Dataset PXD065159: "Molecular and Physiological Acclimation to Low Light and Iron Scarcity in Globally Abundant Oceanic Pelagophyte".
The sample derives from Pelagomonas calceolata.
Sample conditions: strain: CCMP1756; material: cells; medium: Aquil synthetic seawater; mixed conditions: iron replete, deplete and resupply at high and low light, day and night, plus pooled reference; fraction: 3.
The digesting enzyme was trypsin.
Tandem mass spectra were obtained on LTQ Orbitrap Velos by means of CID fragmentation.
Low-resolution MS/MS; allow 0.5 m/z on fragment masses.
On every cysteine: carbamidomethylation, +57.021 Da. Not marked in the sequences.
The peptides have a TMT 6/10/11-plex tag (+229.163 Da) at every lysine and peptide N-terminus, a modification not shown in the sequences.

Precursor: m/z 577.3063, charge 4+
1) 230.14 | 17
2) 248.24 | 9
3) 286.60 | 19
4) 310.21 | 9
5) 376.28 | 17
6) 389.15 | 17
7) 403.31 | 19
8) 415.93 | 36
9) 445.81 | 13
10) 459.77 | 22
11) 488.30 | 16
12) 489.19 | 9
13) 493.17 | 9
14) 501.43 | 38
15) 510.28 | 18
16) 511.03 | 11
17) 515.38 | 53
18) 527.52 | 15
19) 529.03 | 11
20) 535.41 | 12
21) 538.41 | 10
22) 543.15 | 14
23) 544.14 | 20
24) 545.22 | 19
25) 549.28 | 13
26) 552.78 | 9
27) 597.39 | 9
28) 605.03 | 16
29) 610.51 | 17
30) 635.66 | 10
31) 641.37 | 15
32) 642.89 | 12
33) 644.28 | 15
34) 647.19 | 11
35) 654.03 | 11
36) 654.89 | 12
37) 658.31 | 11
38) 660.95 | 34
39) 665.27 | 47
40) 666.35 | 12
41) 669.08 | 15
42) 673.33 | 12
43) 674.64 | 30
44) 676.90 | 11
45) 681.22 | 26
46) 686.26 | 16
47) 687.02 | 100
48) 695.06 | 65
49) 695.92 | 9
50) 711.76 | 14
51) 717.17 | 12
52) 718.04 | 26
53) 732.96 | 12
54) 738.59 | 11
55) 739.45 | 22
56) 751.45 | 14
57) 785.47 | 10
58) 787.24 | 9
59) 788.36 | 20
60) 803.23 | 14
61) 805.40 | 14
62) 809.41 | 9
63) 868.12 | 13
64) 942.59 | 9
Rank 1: RASGGFITEAQEEEIRQR
Certainty: confident
Elemental formula: C94[13C]4H161N30[15N]O33; Monoisotopic mass: 2305.1978 Da; Mass error: -0.7 ppm; Bond coverage: 8 of 17; Residues whose order the peaks leave open: R1-G5, E9-A10, I15-R18
Fragment ions: b6^2 (403.31), y6^2 (415.93), b7^2 (459.77), y12^3 (501.43), b8^2 (510.28), b10^2 (610.51), b5-17 or y17^3 (641.37), y10^2 (644.28), b5 (658.31), b11-18^2 (665.27), b11^2 (674.64), y11^2 (695.06), y12^2 (751.45), b6 (805.40), b14^2 (868.12)